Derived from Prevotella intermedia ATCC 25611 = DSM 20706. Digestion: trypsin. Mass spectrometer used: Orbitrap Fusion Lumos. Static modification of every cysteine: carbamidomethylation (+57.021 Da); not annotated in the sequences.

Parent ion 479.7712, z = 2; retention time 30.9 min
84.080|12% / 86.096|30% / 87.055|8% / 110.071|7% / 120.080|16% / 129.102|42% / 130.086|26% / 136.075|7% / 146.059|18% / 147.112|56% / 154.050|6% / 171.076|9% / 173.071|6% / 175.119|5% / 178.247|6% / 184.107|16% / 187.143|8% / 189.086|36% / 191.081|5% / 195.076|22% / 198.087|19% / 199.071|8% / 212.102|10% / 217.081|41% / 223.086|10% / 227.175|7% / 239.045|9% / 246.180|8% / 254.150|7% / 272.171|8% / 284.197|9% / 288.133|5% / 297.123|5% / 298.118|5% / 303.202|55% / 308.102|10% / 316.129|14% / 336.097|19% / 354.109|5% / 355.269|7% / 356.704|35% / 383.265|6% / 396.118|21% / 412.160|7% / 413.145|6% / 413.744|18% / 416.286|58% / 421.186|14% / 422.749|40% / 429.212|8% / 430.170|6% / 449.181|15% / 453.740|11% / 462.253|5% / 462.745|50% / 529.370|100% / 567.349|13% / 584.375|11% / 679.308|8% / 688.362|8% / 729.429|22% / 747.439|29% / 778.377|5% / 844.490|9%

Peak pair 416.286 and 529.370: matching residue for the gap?
The distance between the peaks is 113.084, which fits the residue mass of leucine or isoleucine (L/I), 113.084.

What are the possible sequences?
- WENILGVK: high, 90%
- EWNILGVK: very low, 10%

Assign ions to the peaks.
147.112 = y1; 246.180 = y2; 303.202 = y3; 416.286 = y4; 529.370 = y5; 316.129 = b2; 430.170 = b3; 129.102 = y1-H2O; 130.086 = y1-NH3; 298.118 = b2-H2O; 412.160 = b3-H2O; 413.145 = b3-NH3; 288.133 = a2; 284.197 = internal-ILG; 383.265 = internal-ILGV; 84.080 = imm K-NH3; 86.096 = imm L/I; 87.055 = imm N

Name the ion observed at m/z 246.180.
Peak at m/z 246.180, assigned y2: the last 2 residues (VK), charge 1+.

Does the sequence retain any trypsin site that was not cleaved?
No, none.

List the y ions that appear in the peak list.
y1, y2, y3, y4 and y5.